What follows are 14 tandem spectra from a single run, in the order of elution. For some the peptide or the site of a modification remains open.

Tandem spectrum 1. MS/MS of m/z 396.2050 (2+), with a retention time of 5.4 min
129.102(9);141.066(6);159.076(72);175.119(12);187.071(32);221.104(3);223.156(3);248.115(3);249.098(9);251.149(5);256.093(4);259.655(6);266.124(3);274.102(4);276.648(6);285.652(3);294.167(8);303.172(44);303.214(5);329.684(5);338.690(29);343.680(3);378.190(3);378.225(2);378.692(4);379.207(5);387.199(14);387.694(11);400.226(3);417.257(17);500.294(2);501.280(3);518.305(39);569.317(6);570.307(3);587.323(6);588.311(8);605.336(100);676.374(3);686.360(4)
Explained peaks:
  159.076 a2
  175.119 y1
  187.071 b2
  256.093 b3-H2O
  259.655 y4 2+
  274.102 b3
  294.167 y5-H2O 2+
  303.172 y5 2+
  303.214 y2
  329.684 y6-H2O 2+
  338.690 y6 2+
  387.199 prec-H2O 2+
  387.694 prec-NH3 2+
  400.226 y3-NH3
  417.257 y3
  500.294 y4-H2O
  501.280 y4-NH3
  518.305 y4
  587.323 y5-H2O
  588.311 y5-NH3
  605.336 y5
  676.374 y6
Matches:
1) DASTNKR: 0.99
Cleavages seen: 6 of 6
Observed mass: 790.395 Da
Residues the ladder does not order: none

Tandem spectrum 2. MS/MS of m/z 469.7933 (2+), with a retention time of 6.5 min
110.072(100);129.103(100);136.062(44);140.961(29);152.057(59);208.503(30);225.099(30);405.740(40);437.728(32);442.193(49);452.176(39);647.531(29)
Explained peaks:
  110.072 Imm-H
  129.103 y1-H2O
  405.740 y7 2+
Matches:
1) KHVKEAVK: 0.60
2) something else: 0.40
Observed mass: 937.572 Da

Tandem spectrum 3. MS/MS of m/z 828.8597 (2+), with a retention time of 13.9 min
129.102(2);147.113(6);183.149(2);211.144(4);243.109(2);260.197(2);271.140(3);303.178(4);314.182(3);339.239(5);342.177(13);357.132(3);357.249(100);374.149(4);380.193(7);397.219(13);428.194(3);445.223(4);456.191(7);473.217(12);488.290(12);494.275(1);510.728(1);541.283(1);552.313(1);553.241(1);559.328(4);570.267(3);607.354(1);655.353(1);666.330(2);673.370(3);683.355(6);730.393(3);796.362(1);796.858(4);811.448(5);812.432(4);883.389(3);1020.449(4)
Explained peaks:
  303.178 y2
  510.728 y8 2+
  796.362 y6
  796.858 prec-CH4SO 2+
  883.389 y7
  1020.449 y8
Matches:
1) GMM[Oxidation]STIHSYTNDQR: 0.55
2) GM[Oxidation]MSTIHSYTNDQR: 0.35
The peaks do not settle the modification site.
Observed mass: 1655.705 Da

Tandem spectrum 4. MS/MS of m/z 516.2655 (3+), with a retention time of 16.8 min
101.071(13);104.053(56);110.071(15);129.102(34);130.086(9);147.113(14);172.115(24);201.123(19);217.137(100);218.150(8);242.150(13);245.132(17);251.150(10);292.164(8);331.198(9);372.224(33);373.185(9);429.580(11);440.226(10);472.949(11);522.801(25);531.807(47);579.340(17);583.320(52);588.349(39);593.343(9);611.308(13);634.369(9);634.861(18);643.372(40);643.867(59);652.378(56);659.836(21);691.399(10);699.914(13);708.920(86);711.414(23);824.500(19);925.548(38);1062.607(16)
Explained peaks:
  129.102 y1-H2O
  130.086 y1-NH3
  147.113 y1
  201.123 a2
  218.150 y2
  440.226 y11 3+
  611.308 y10 2+
  659.836 y11 2+
Matches:
1) DLPPRTEEEVYAK: 0.90
Cleavages seen: 4 of 12
Observed mass: 1545.775 Da
Residues the ladder does not order: D1-L2, P4-Y11
Probable co-eluting peptide: MLQLHTIKPNPGAK, 3+, precursor 516.63. Ions: b2 245.132, y4 372.224, y6 583.320, y7 711.414, y8 824.500, y9 925.548, b9 1062.607

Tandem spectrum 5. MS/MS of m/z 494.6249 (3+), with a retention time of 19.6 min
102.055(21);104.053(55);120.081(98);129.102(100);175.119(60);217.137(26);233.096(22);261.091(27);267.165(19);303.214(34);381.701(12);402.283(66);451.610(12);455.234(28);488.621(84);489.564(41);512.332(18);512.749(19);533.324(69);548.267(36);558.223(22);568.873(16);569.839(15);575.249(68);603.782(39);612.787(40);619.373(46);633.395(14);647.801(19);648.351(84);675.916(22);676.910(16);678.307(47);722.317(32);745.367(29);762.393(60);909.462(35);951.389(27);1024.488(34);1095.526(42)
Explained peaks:
  102.055 a1
  175.119 y1
  451.610 y11 3+
  488.621 prec-H2O 3+
  512.332 y8 2+
  568.873 y9 2+
  633.395 y10 2+
  676.910 y11 2+
Matches:
1) ESELVLRVPQRR: 0.90
Cleavages seen: 5 of 11
Observed mass: 1480.853 Da
Residues the ladder does not order: V5-R11
Probable co-eluting peptide: KMEADFNDMVKR, 3+, precursor 495.24. Ions: y2 303.214, y3 402.283, y4 533.324, b5 575.249, y5 648.351, b6 722.317, y6 762.393, y7 909.462, b8 951.389, y8 1024.488, y9 1095.526

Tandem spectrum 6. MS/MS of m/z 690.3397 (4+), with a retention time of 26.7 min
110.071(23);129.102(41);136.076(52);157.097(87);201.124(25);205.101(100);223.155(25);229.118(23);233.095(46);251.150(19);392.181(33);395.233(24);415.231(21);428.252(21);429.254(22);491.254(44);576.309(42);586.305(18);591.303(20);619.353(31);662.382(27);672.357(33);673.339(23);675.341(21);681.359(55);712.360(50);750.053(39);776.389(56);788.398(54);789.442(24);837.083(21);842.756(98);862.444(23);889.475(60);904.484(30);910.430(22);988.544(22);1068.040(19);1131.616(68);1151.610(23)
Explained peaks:
  129.102 int. GV-CO
  136.076 Imm-Y
  157.097 int. GV
  201.124 int. IS
  205.101 a2
  229.118 int. DI
  233.095 b2
  392.181 int. YDI
  395.233 y8 2+
  491.254 y5
  619.353 y6
  712.360 y21 3+
  750.053 y22 3+
  788.398 y23 3+
  842.756 y24 3+
  904.484 y9
  1068.040 y21 2+
Matches:
1) TMYDISNNNRLMSASGVDGIKAGTSR: 0.90
Cleavages seen: 8 of 25
Observed mass: 2757.330 Da
Residues the ladder does not order: T1-M2, S6-V17, G19-I20, A22-R26

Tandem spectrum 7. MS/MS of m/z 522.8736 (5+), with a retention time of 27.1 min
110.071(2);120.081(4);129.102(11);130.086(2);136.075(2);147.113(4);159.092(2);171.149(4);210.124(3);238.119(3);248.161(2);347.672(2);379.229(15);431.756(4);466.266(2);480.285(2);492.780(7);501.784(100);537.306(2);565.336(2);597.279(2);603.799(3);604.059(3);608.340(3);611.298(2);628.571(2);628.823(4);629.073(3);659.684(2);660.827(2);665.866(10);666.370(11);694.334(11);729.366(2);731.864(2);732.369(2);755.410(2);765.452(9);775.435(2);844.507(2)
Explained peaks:
  110.071 Imm-H
  120.081 Imm-F
  159.092 Imm-W
  171.149 a2
  347.672 y6 2+
  597.279 y5
  608.340 b6-H2O
  694.334 y6
  729.366 y12 2+
Matches:
1) VVVRDGNWNIHELQQKPSGMFR: 0.60
2) something else: 0.40
Observed mass: 2609.332 Da

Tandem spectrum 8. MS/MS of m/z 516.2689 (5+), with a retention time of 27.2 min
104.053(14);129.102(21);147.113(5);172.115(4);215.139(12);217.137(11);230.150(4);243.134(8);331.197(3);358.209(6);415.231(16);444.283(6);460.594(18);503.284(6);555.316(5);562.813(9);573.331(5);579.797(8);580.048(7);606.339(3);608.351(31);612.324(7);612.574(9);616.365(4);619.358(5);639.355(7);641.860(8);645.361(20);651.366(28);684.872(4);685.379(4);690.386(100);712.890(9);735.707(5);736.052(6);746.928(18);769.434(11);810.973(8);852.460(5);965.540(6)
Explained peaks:
  104.053 Imm-M
  129.102 y1-H2O
  147.113 y1
  217.137 a2
  503.284 y5
  562.813 y10 2+
  616.365 y6
  619.358 y11 2+
  684.872 y12 2+
  685.379 y12 2+ iso1
  735.707 y19 3+
Matches:
1) MLQSHGYKTYMIGKWHLGLGEK: 0.90
Cleavages seen: 7 of 21
Observed mass: 2576.308 Da
Residues the ladder does not order: M1-Q3, S4-Y10, G13-H16, G18-E21

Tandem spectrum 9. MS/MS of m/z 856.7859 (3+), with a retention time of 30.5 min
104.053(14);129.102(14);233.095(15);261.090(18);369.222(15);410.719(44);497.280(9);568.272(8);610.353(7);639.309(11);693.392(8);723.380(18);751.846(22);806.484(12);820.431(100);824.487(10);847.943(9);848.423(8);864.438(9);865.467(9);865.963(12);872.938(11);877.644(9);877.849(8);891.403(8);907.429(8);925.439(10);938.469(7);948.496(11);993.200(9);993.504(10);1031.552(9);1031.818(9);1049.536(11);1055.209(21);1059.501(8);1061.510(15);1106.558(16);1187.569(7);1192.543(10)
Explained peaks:
  369.222 y3
  410.719 y7 2+
  497.280 y4
  568.272 int. PLDQN
  610.353 b7
  639.309 int. PLDQNA
  693.392 b8-H2O
  723.380 y6
  806.484 b9-H2O
  820.431 y7
  824.487 b9
  872.938 y16 2+
  948.496 y8
  1049.536 y9
  1106.558 y10
Matches:
1) LGAPATVTIPLDQNAGTQPPEQPRP: 0.90
Cleavages seen: 9 of 24
Observed mass: 2567.336 Da
Residues the ladder does not order: L1-V7, T8-I9, P10-A15, P20-E21, P23-P25

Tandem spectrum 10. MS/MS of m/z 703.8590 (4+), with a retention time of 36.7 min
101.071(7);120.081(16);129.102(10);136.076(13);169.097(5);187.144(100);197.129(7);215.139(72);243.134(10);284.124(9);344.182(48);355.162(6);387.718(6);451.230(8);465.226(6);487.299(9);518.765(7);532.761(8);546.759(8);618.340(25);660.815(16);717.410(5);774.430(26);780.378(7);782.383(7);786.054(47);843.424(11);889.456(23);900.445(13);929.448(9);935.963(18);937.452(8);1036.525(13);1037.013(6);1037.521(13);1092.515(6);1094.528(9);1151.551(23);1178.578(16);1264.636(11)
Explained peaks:
  101.071 Imm-Q
  120.081 Imm-F
  129.102 y1-H2O
  136.076 Imm-Y
  169.097 int. PA
  187.144 a2
  197.129 b2-H2O
  215.139 b2
  243.134 int. LE
  284.124 int. PAD
  344.182 b3
  355.162 int. PADA
  387.718 y7 2+
  487.299 y4
  518.765 y9 2+
  618.340 y5
  717.410 y6
  774.430 y7
  786.054 y21 3+
  889.456 y8
  937.452 y16 2+
  1036.525 y9
  1037.013 y18 2+
  1037.521 y18 2+ iso1
  1094.528 y19 2+
  1151.551 y10
  1178.578 y21 2+
  1264.636 y11
Matches:
1) TLEIPADAKGNQFYLDFDGVMSRPK: 0.99
Cleavages seen: 14 of 24
Observed mass: 2811.407 Da
Residues the ladder does not order: T1-L2, P5-A6, A8-K9, G10-Y14, S22-K25

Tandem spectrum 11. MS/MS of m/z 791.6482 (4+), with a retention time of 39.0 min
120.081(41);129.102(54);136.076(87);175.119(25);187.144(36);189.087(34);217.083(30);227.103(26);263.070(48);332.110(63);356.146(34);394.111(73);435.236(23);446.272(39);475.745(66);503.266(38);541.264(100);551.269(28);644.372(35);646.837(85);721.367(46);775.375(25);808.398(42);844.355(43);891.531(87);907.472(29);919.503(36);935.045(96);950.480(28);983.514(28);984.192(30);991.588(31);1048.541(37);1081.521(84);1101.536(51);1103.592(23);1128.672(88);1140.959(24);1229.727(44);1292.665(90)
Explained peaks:
  120.081 Imm-F
  175.119 y1
  189.087 a2
  217.083 b2
  332.110 b3
  446.272 y4
  551.269 y9 2+
  1101.536 y9
Matches:
1) SEDLASAIAQSAARDKVFTTPQEDWAISR: 0.60
2) something else: 0.40
Observed mass: 3162.564 Da
Probable co-eluting peptide: HRDKGDLGAMPFEQFADLVAR, 3+, precursor 791.74. Ions: y6 644.372, y8 919.503, b9 950.480, y9 1048.541, b10 1081.521, y11 1292.665

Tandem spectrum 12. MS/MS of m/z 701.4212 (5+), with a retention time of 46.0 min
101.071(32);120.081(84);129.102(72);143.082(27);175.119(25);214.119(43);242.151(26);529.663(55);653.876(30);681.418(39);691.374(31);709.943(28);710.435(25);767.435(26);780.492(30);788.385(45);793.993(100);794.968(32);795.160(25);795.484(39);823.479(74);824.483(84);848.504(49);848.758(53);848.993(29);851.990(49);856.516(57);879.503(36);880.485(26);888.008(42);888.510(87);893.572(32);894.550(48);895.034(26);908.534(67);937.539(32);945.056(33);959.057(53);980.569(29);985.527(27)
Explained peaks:
  101.071 Imm-Q
  175.119 y1
  529.663 y14 3+
  681.418 y5
  709.943 y12 2+
  780.492 y6
  793.993 y14 2+
  795.484 a8
  823.479 b8
  851.990 b17 2+
  856.516 y24 3+
  893.572 y7
  908.534 b18 2+
  959.057 b19 2+
Matches:
1) LGNIRPATIGQASRIPGITPADIALLLVHLQKR: 0.90
Cleavages seen: 10 of 32
Observed mass: 3502.070 Da
Residues the ladder does not order: L1-T8, G10-G17, P20-A21, D22-L26, H29-K32

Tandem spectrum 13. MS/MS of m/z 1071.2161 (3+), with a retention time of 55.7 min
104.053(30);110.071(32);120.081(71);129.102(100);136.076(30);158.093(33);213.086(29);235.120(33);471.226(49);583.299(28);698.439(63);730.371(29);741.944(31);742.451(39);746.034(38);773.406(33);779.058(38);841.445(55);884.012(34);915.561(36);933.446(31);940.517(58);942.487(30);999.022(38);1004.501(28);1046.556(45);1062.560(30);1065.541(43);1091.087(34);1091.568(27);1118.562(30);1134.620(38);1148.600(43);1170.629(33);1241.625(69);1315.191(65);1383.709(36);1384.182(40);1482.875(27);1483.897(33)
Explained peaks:
  110.071 Imm-H
  120.081 Imm-F
  129.102 y1-H2O
  158.093 a2
  583.299 b5
  730.371 b6
  742.451 y6
  999.022 y18 2+
  1046.556 y19-H2O 2+
  1065.541 prec-NH3 3+
  1091.087 y20 2+
  1148.600 y21 2+
  1241.625 y22 2+
  1315.191 y23 2+
  1383.709 b12
Matches:
1) NAFLHFWDALPAALDSSLEEIEREGRPK: 0.60
2) something else: 0.40
Observed mass: 3210.626 Da

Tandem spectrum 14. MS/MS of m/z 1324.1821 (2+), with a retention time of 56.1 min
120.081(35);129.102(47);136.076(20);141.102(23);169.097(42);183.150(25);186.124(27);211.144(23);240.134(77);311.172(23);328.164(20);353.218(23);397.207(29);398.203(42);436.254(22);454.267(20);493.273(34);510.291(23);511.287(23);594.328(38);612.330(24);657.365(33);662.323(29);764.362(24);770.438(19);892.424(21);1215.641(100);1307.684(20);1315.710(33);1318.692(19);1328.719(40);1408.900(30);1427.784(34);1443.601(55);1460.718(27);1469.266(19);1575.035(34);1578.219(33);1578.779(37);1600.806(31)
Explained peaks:
  120.081 Imm-F
  129.102 y1-H2O
  136.076 Imm-Y
  328.164 b4
  764.362 y7
  892.424 y8
  1215.641 y11
  1328.719 y12
  1427.784 y13
Matches:
1) GNGVEQPFIDYVLPLIQGETAMQK: 0.90
Cleavages seen: 6 of 23
Observed mass: 2646.350 Da
Residues the ladder does not order: G1-V4, E5-Y11, P14-I16, G18-K24

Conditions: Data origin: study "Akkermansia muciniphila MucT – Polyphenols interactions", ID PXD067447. In terms of species, the sample is from Akkermansia muciniphila ATCC BAA-835. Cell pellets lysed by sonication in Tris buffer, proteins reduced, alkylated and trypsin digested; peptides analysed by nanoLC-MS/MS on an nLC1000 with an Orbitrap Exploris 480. The protein sample was treated with trypsin for digestion. Fragmentation: HCD; instrument: Orbitrap Exploris 480.